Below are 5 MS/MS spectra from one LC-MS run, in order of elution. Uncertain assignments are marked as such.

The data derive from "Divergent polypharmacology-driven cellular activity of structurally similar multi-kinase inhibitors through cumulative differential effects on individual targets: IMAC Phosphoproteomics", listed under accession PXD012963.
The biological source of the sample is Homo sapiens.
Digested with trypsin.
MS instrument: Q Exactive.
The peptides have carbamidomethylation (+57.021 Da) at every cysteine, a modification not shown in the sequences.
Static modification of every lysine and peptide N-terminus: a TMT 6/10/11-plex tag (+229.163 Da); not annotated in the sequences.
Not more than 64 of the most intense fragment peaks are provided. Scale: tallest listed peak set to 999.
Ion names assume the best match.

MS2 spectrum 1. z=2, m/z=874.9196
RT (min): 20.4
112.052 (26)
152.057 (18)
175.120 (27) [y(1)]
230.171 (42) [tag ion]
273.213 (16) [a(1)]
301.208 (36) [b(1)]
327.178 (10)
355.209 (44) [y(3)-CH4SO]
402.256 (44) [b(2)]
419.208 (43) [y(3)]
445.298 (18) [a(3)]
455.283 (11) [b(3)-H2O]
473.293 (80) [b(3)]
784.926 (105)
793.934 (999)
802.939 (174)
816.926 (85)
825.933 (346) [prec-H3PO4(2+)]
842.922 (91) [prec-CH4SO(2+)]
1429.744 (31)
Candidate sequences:
* ATAPQTQHVS(+79.97)PM(+15.99)R (more likely than not)
* ATAPQT(+79.97)QHVSPM(+15.99)R (less likely)
Positional isomers that this scan does not fully resolve.

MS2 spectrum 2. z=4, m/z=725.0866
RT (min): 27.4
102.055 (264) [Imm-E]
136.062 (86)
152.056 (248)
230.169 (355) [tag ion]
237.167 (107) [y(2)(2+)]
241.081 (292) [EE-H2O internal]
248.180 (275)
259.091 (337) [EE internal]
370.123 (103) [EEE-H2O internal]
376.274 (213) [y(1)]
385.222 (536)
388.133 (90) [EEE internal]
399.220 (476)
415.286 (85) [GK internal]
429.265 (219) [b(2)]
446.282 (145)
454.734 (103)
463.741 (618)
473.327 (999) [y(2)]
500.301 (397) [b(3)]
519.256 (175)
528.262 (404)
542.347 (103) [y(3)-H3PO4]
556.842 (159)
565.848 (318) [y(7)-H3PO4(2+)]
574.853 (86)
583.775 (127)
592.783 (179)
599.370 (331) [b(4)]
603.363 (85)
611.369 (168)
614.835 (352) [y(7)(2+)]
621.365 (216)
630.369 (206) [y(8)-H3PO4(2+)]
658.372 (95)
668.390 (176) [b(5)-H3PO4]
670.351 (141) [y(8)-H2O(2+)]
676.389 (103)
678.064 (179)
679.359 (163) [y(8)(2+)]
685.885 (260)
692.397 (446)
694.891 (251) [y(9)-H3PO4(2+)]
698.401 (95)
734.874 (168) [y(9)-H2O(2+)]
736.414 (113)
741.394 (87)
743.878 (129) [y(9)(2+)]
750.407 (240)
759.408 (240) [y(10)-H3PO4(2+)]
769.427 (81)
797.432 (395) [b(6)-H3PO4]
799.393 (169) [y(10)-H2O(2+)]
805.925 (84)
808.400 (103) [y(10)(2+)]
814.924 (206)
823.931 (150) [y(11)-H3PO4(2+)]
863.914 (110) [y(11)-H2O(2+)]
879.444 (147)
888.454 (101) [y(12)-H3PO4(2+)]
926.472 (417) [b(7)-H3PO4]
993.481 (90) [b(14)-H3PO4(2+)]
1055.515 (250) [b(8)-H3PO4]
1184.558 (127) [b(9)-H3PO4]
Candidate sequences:
* AQAVS(+79.97)EEEEEEEGKSSS(+79.97)PK (highly likely)
* AQAVS(+79.97)EEEEEEEGKSS(+79.97)SPK (less likely)
Positional isomers that this scan does not fully resolve.
Molecular formula: C106[13C]12H194N25[15N]3O51P2; Theoretical neutral mass: 2896.3237 Da; Error: -2.2 ppm; Order taken from the database: A1-Q2, S5-E9, G13-S17

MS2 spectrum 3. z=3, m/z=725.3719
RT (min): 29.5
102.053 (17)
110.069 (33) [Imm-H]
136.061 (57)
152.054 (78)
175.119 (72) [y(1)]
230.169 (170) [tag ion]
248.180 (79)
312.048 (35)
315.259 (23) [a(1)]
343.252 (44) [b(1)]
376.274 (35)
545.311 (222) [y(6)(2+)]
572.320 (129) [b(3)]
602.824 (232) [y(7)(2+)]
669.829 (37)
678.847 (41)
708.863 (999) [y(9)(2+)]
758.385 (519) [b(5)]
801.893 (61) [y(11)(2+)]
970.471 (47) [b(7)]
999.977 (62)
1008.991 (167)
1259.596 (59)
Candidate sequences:
* LNDADPDDKFHCLR (highly likely)
Molecular formula: C88[13C]8H150N24[15N]2O29S; Theoretical neutral mass: 2173.0992 Da; Error: -2.4 ppm; Order taken from the database: N2-D3, A4-D5, P6-D7, K9-L13

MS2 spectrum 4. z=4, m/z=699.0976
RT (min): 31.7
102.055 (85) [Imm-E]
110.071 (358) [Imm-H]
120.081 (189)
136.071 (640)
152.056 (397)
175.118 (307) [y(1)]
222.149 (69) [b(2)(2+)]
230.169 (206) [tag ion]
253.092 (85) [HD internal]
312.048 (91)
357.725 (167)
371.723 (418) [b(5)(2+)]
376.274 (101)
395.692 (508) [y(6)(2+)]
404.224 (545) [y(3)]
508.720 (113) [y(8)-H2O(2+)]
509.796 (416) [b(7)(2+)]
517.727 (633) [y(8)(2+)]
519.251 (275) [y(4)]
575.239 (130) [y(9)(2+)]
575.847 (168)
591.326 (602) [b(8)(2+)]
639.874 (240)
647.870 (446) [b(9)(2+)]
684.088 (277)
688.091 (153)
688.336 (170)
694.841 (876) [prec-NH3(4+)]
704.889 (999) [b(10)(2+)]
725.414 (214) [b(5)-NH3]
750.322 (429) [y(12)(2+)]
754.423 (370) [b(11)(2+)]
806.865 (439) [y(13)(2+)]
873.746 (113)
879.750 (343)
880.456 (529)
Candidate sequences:
* GRGLEYLYLNVHDEDRDDQTR (almost certain)
Molecular formula: C116[13C]4H186N35[15N]O41; Theoretical neutral mass: 2792.3681 Da; Error: -2.4 ppm; Order taken from the database: G1-R2, G3-E5, Y6-L7, E14-D15, R16-D17, Q19-T20

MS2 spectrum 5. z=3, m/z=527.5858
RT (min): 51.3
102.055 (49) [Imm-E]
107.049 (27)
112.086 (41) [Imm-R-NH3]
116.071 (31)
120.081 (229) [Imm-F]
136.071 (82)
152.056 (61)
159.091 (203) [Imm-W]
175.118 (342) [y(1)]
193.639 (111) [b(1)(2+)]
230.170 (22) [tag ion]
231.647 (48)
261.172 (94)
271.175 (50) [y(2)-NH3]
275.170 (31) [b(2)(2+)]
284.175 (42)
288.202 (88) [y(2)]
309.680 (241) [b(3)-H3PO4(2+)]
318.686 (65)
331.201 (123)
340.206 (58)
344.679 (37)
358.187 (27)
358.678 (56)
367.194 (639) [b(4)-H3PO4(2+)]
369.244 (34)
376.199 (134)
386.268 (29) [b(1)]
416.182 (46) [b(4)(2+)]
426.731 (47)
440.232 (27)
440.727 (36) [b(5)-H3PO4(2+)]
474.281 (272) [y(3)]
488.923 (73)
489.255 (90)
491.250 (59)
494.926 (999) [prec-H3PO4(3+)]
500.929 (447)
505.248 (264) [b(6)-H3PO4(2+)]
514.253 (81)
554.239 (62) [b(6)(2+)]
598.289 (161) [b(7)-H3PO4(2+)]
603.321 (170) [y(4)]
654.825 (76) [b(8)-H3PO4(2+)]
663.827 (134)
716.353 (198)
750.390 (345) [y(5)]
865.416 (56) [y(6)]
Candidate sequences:
* RYS(+79.97)DFEWLR (almost certain)
Molecular formula: C67[13C]4H103N17[15N]O21P; Theoretical neutral mass: 1579.7387 Da; Error: -2.0 ppm; Order taken from the database: none